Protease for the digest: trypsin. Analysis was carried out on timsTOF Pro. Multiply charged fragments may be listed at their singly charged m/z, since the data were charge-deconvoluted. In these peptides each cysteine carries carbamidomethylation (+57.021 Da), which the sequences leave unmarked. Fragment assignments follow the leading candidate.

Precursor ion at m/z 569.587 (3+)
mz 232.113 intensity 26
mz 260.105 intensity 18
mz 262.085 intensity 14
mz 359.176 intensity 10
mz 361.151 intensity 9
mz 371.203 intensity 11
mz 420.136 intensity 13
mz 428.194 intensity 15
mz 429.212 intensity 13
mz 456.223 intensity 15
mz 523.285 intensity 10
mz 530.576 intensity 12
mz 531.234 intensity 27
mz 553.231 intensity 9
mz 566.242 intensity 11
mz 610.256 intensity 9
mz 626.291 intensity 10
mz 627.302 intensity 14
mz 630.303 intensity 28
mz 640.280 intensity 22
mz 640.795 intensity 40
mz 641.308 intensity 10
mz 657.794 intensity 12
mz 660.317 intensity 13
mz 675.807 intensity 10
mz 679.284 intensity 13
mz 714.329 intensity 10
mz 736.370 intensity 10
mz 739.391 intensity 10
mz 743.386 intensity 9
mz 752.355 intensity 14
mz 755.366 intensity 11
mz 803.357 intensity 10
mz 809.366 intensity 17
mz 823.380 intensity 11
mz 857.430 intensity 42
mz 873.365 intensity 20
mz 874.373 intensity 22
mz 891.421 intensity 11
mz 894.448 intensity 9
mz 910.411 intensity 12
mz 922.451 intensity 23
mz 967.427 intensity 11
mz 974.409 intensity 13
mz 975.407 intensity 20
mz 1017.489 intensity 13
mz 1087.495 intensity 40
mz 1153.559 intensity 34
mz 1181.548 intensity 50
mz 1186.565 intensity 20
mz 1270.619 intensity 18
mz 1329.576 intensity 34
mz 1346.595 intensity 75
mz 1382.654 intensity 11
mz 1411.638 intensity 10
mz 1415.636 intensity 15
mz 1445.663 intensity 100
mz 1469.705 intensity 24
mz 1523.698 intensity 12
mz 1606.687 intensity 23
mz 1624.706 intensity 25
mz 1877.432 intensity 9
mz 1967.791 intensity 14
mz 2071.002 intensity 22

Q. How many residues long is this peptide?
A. The peptide is 14 residues long.

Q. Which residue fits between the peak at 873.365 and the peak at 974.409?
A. The two peaks differ by 101.044; this matches threonine (T), residue mass 101.048.

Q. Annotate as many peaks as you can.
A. y5 = 679.284 | y7 +GH = 873.365 | y8 +T = 974.409 | y9 +L = 1087.495 | y10 +V = 1186.565 | y11 +C = 1346.595 | y12 +V = 1445.663 | y13++ +C = 803.357 | b2 +TC = 262.085 | b3 +V = 361.151 | b11++ = 640.280 | y7-CH4SO = 809.366 | y8-CH4SO = 910.411 | y11-NH3 = 1329.576 | y12-H2O++ = 714.329 | b13-H2O = 1523.698 | int(VCV) = 359.176 | int(CVC) = 420.136 | y7 iso1 = 874.373

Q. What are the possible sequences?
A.
  TCVCVLTGHNHYVM[Oxidation] [confident]

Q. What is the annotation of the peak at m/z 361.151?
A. At m/z 361.151: b3, corresponding to the first 3 residues (TCV), charge 1+.